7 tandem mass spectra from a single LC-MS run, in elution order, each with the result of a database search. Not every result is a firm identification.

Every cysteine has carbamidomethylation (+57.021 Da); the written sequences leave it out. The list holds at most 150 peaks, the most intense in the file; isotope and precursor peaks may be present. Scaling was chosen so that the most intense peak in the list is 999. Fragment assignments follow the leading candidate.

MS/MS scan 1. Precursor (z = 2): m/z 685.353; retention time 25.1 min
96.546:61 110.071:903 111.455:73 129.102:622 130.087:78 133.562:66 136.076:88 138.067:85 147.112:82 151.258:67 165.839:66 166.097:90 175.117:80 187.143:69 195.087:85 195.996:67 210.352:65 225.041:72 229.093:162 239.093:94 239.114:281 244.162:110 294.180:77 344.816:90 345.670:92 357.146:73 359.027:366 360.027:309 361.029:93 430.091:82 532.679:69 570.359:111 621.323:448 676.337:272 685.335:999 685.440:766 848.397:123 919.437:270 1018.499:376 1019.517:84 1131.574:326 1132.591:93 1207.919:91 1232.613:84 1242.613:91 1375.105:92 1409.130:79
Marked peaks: 175.117 (y1); 848.397 (y7); 919.437 (y8); 1018.499 (y9); 1131.574 (y10); 1232.613 (y11); 239.114 (b2); 676.337 (p-18^2); 110.071 (imm. H)
Hits:
* HTIVASFNHSTR	probable
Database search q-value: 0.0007; Neutral mass: 1368.691 Da; Order not shown by the fragments: S6-T11

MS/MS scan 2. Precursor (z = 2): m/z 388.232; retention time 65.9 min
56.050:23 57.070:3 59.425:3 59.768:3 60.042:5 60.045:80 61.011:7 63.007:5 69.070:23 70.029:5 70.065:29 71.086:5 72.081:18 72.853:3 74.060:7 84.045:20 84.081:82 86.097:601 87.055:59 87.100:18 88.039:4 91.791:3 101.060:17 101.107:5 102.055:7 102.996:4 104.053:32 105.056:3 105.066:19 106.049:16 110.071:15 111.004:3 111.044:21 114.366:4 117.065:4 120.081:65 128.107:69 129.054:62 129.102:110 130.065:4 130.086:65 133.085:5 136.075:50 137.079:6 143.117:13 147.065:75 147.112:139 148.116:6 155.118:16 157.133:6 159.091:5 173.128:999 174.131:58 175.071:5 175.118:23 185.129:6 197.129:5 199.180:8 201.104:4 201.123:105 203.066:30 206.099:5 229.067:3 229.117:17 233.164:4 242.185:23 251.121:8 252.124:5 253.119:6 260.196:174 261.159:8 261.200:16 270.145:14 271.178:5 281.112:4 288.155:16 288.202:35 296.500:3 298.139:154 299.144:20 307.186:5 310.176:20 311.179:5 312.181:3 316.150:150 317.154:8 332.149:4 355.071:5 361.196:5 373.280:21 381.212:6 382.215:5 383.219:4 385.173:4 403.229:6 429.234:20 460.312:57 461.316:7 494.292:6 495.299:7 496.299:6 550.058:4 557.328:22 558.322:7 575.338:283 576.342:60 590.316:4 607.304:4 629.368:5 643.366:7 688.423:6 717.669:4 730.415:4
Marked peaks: 147.112 (y1); 260.196 (y2); 460.312 (y4); 575.338 (y5); 201.123 (b2); 316.150 (b3); 129.102 (y1-18); 130.086 (y1-17); 242.185 (y2-18); 557.328 (y5-18); 298.139 (b3-18); 173.128 (a2); 288.155 (a3); 175.071 (int(SD-28)); 203.066 (int(SD)); 429.234 (int(DTVL)); 60.045 (imm. S); 72.081 (imm. V); 74.060 (imm. T); 84.081 (imm. K-17); 86.097 (imm. L/I); 88.039 (imm. D); 101.107 (imm. K); 87.100 (imm. L/I M+1); 148.116 (y1 M+1); 174.131 (a2 M+1); 261.200 (y2 M+1); 299.144 (b3-18 M+1); 317.154 (b3 M+1); 461.316 (y4 M+1); 576.342 (y5 M+1)
Hits:
* LSDTVLK	outside chance
* SLDSLLK	outside chance
* SIDSLIK	outside chance
* SIDSILK	outside chance
Neutral mass: 774.449 Da

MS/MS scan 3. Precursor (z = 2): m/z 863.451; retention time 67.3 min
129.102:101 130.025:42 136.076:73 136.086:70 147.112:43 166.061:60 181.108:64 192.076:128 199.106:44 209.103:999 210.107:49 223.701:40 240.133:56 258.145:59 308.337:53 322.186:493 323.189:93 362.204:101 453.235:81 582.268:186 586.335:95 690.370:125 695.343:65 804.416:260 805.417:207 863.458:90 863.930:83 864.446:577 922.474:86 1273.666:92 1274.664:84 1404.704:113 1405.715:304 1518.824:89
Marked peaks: 147.112 (y1); 362.204 (y3); 690.370 (y7); 804.416 (y8); 1273.666 (y12); 1404.704 (y13); 209.103 (b2); 322.186 (b3); 582.268 (b5); 695.343 (b6); 922.474 (b8); 129.102 (y1-18); 258.145 (y2-17); 453.235 (b8-17^2); 181.108 (a2); 210.107 (b2 M+1); 323.189 (b3 M+1); 805.417 (y8 M+1); 1274.664 (y12 M+1)
Hits:
* AHIMEIQVNGGTISQK	secure
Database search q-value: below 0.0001; Neutral mass: 1724.887 Da; Order not shown by the fragments: A1-H2, Q7-V8, G10-I13, S14-Q15

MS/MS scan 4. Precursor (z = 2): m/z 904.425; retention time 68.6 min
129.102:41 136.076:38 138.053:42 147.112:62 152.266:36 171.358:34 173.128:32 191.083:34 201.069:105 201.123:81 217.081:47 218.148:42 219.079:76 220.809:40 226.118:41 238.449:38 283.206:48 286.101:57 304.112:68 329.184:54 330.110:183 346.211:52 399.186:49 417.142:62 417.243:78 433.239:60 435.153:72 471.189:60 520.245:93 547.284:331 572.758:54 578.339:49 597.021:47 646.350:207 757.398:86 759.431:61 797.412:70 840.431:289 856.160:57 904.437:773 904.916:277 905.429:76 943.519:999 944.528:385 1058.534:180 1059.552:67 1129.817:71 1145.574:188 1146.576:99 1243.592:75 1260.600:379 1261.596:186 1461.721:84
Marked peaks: 147.112 (y1); 218.148 (y2); 346.211 (y3); 433.239 (y4); 547.284 (y5); 646.350 (y6); 759.431 (y7); 943.519 (y9); 1058.534 (y10); 1145.574 (y11); 1260.600 (y12); 219.079 (b2); 435.153 (b4); 129.102 (y1-18); 201.123 (y2-17); 329.184 (y3-17); 201.069 (b2-18); 330.110 (b3-18); 417.142 (b4-18); 191.083 (a2); 217.081 (int(SE)); 286.101 (int(SES-18)); 304.112 (int(SES)); 944.528 (y9 M+1); 1146.576 (y11 M+1); 1261.596 (y12 M+1)
Hits:
* MSESLDSDPSLVNSQAK	secure
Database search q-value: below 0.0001; Neutral mass: 1806.835 Da; Order not shown by the fragments: M1-S2, E3-S4, P9-S10

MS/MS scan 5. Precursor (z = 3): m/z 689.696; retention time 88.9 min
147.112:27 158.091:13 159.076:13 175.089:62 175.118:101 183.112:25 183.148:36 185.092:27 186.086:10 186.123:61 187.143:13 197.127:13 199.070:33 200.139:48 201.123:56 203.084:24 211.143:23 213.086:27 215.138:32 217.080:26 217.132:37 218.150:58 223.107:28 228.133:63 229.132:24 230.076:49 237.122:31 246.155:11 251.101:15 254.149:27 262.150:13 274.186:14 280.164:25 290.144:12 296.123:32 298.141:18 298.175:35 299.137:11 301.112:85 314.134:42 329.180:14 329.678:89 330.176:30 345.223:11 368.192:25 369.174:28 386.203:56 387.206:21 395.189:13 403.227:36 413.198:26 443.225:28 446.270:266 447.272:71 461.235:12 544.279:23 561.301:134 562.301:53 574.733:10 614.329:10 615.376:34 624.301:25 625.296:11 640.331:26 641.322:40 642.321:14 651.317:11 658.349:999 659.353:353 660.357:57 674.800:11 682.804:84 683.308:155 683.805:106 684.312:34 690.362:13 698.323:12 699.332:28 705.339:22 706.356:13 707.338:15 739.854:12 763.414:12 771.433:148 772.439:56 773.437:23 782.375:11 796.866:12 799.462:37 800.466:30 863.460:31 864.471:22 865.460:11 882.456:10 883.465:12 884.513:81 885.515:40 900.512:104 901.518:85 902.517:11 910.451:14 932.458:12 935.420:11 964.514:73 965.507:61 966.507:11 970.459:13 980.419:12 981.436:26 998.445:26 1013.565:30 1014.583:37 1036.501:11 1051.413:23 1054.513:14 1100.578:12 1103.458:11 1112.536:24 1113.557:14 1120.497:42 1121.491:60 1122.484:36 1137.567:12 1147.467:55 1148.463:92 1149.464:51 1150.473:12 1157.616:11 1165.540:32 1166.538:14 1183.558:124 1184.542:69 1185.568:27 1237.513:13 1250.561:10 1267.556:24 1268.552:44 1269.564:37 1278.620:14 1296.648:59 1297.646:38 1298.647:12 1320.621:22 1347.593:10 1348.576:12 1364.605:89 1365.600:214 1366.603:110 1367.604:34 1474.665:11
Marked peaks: 175.118 (y1); 246.155 (y2); 345.223 (y3); 446.270 (y4); 561.301 (y5); 658.349 (y6); 329.678 (y6^2); 771.433 (y7); 884.513 (y8); 1013.565 (y9); 1100.578 (y10); 1157.616 (y11); 186.123 (b2); 910.451 (b8); 1054.513 (b10); 1183.558 (b11); 1296.648 (b12); 158.091 (y1-17); 229.132 (y2-17); 544.279 (y5-17); 640.331 (y6-18); 641.322 (y6-17); 1036.501 (b10-18); 1165.540 (b11-18); 1278.620 (b12-18); 159.076 (int(TG)); 183.112 (int(LS-18)); 183.148 (int(PL-28)); 185.092 (int(PD-28)); 199.070 (int(SE-18)); 201.123 (int(LS)); 211.143 (int(PL)); 213.086 (int(PD)); 217.080 (int(SE)); 223.107 (int(SY-28)); 251.101 (int(SY)); 280.164 (int(PLS-18)); 296.123 (int(PDT-18)); 298.175 (int(PLS)); 314.134 (int(PDT)); 413.198 (int(PDTV)); 461.235 (int(PLSY)); 624.301 (int(PLSYY)); 447.272 (y4 M+1); 562.301 (y5 M+1); 642.321 (y6-17 M+1); 659.353 (y6 M+1); 660.357 (y6 M+2); 772.439 (y7 M+1); 773.437 (y7 M+2); 885.515 (y8 M+1); 1166.538 (b11-18 M+1); 1297.646 (b12 M+1); 1298.647 (b12 M+2)
Hits:
* GKPLSYYTGSELLPDTVAR	secure
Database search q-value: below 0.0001; Neutral mass: 2066.066 Da; Order not shown by the fragments: G1-K2, P3-T8

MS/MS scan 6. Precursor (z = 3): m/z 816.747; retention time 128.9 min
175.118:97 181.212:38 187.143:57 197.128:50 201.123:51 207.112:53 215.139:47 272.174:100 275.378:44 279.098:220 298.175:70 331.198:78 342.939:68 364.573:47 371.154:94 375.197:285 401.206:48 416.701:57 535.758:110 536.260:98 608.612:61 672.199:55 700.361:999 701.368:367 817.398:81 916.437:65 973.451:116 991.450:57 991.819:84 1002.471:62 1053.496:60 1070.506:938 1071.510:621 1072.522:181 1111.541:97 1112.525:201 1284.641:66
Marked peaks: 175.118 (y1); 375.197 (y3); 700.361 (y6); 916.437 (y8); 973.451 (y9); 1070.506 (y10); 535.758 (y10^2); 1284.641 (y12); 279.098 (b2); 187.143 (int(TI-28)); 197.128 (int(TI-18)); 215.139 (int(TI)); 371.154 (int(PGTD)); 536.260 (y10^2 M+1); 701.368 (y6 M+1); 1071.510 (y10 M+1); 1072.522 (y10 M+2)
Hits:
* YDVSSPSTITITLPGTDPLDAER	probable
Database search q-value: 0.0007; Protein: Transmembrane protein 115 (MEDL_11349, A0A8S3QI62); Neutral mass: 2447.219 Da; Order not shown by the fragments: Y1-D2, V3-I11, T12-L13, T16-D17, P18-D20, A21-E22

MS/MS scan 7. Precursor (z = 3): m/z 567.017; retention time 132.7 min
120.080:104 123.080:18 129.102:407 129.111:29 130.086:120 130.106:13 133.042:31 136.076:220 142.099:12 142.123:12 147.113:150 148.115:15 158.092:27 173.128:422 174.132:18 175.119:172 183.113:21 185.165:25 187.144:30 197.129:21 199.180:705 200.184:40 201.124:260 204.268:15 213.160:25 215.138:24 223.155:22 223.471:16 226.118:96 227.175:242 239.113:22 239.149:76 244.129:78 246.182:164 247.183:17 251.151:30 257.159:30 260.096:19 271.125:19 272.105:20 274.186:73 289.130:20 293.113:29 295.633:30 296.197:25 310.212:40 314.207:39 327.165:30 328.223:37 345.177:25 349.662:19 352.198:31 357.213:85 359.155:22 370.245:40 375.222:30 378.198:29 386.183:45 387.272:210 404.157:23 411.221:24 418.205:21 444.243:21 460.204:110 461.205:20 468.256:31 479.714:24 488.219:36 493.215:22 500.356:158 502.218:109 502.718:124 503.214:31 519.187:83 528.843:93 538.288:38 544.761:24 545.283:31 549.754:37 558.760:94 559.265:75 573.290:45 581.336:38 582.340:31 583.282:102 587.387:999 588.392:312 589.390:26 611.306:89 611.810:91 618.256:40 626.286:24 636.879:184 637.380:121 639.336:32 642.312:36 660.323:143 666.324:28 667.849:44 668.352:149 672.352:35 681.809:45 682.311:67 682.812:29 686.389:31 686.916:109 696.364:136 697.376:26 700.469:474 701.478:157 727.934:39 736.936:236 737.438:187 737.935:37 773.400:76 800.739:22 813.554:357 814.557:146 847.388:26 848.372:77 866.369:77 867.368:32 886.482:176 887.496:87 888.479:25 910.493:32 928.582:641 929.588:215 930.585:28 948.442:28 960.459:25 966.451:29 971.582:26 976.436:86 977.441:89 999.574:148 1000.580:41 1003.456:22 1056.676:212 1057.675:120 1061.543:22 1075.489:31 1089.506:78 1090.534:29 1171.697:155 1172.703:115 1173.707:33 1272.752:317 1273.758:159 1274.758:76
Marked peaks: 175.119 (y1); 274.186 (y2); 387.272 (y3); 500.356 (y4); 587.387 (y5); 700.469 (y6); 813.554 (y7); 928.582 (y8); 1056.676 (y9); 528.843 (y9^2); 1171.697 (y10); 1272.752 (y11); 636.879 (y11^2); 736.936 (y13^2); 227.175 (b2); 328.223 (b3); 886.482 (b8); 999.574 (b9); 158.092 (y1-17); 257.159 (y2-17); 370.245 (y3-17); 727.934 (y13-18^2); 310.212 (b3-18); 199.180 (a2); 971.582 (a9); 173.128 (int(TV-28)); 183.113 (int(TV-18)); 185.165 (int(LV-28)); 187.144 (int(IT-28)); 197.129 (int(IT-18)); 201.124 (int(TV)); 213.160 (int(LV)); 215.138 (int(IT)); 244.129 (int(DK)); 296.197 (int(ITV-18)); 314.207 (int(ITV)); 327.165 (int(TDK-18)); 345.177 (int(TDK)); 357.213 (int(KDL)); 359.155 (int(DKD)); 444.243 (int(VTDK)); 460.204 (int(TDKD)); 174.132 (int(TV-28) M+1); 200.184 (a2 M+1); 461.205 (int(TDKD) M+1); 588.392 (y5 M+1); 589.390 (y5 M+2); 637.380 (y11^2 M+1); 701.478 (y6 M+1); 737.438 (y13^2 M+1); 737.935 (y13^2 M+2); 814.557 (y7 M+1); 929.588 (y8 M+1); 930.585 (y8 M+2); 1000.580 (b9 M+1); 1057.675 (y9 M+1); 1172.703 (y10 M+1); 1173.707 (y10 M+2); 1273.758 (y11 M+1); 1274.758 (y11 M+2)
Hits:
* LITVTDKDLISLLVR	secure
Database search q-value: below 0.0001; Neutral mass: 1698.029 Da; Order not shown by the fragments: none

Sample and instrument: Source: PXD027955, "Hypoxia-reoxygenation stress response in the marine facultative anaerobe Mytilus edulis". Source organism: Mytilus edulis. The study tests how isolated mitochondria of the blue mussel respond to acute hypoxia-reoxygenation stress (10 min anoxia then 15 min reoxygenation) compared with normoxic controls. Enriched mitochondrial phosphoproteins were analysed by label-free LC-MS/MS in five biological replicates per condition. Sample details: material: digestive gland mitochondria; extract: phosphoprotein enrichment; treatment: hypoxia-reoxygenation (10 min anoxia, 15 min reoxygenation). Protease: trypsin. Spectra from Q Exactive.